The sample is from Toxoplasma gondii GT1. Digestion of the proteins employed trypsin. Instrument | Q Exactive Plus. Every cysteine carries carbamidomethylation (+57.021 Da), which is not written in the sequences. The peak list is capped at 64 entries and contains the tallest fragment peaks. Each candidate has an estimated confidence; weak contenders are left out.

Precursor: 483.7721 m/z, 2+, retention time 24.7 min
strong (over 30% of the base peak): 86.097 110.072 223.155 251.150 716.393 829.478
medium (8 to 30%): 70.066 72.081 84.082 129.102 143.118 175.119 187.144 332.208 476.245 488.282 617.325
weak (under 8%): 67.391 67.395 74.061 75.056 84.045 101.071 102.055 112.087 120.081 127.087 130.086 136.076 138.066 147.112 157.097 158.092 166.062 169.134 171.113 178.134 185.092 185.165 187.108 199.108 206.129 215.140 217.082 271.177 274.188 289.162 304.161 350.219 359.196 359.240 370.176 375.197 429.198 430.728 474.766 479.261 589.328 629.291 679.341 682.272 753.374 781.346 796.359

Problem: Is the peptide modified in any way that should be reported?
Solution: None.

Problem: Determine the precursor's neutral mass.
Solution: Computed: 965.530 Da. Method: (m/z − 1.00728) × 2.

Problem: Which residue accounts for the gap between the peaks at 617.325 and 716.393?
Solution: The two peaks differ by 99.068; this matches valine (V), residue mass 99.068.

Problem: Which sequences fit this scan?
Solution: HLVEEALR
Certainty: firm

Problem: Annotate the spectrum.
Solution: 72.081 -> imm V, 84.045 -> imm E-H2O, 86.097 -> imm L/I, 102.055 -> imm E, 110.072 -> imm H, 112.087 -> imm R-NH3, 158.092 -> y1-NH3, 175.119 -> y1, 223.155 -> a2, 251.150 -> b2, 271.177 -> y2-NH3, 332.208 -> b3-H2O, 350.219 -> b3, 359.240 -> y3, 429.198 -> internal VEEA, 474.766 -> precursor-H2O²⁺, 479.261 -> b4, 488.282 -> y4, 617.325 -> y5, 679.341 -> b6, 716.393 -> y6, 829.478 -> y7

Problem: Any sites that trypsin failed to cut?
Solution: None.

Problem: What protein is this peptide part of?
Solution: Uncharacterized protein (TGGT1_279380, A0A125YTY1), residues 187 to 194.